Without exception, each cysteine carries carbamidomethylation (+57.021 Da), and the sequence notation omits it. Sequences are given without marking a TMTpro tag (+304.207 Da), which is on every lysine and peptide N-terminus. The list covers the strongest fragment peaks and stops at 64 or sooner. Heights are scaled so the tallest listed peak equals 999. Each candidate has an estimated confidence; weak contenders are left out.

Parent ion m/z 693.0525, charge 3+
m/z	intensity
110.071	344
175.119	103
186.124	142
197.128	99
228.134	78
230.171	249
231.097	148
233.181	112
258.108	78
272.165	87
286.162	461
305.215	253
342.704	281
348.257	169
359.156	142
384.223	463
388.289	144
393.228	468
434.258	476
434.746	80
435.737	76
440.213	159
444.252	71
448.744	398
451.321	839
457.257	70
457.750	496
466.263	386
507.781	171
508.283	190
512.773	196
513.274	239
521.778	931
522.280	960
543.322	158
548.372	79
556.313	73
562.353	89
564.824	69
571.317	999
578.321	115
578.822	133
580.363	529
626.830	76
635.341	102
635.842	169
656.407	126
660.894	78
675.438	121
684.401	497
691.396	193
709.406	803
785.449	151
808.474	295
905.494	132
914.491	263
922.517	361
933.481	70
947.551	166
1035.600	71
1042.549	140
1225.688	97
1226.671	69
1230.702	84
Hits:
#1 EHLTEQINVEEK - 0.99
Modified residues: only the fixed ones | Formula: C78[13C]14H151N19[15N]4O30 | Monoisotopic mass: 2076.1348 Da | Precursor error: +0.4 ppm | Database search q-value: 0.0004 | Source protein: PHD finger protein 3 (PHF3, Q92576) | Organism: Homo sapiens | Order not shown by the fragments: none
Fragment assignments: 110.071 Imm-H; 228.134 int(IN); 231.097 int(TE); 258.108 int(EQ); 286.162 b(2)^2; 305.215 tag ion; 342.704 b(3)^2; 359.156 int(TEQ); 384.223 b(4)-H2O^2; 393.228 b(4)^2; 434.258 b(1); 448.744 b(5)-H2O^2; 451.321 y(1); 457.750 b(5)^2; 512.773 b(6)-H2O^2; 513.274 b(6)-H2O^2 iso1; 521.778 b(6)^2; 522.280 b(6)^2 iso1; 543.322 a(2); 562.353 y(2)-H2O; 571.317 b(2); 578.321 b(7)^2; 578.822 b(7)^2 iso1; 580.363 y(2); 626.830 b(8)-NH3^2; 635.341 b(8)^2; 656.407 a(3); 684.401 b(3); 691.396 y(3)-H2O; 709.406 y(3); 785.449 b(4); 808.474 y(4); 905.494 y(5)-NH3; 914.491 b(5); 922.517 y(5); 1035.600 y(6); 1042.549 b(6)

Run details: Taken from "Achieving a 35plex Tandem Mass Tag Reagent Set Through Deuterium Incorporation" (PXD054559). The sample derives from Homo sapiens. Sample details: material: cells. The digesting enzyme was trypsin. Fragment ions were generated by HCD.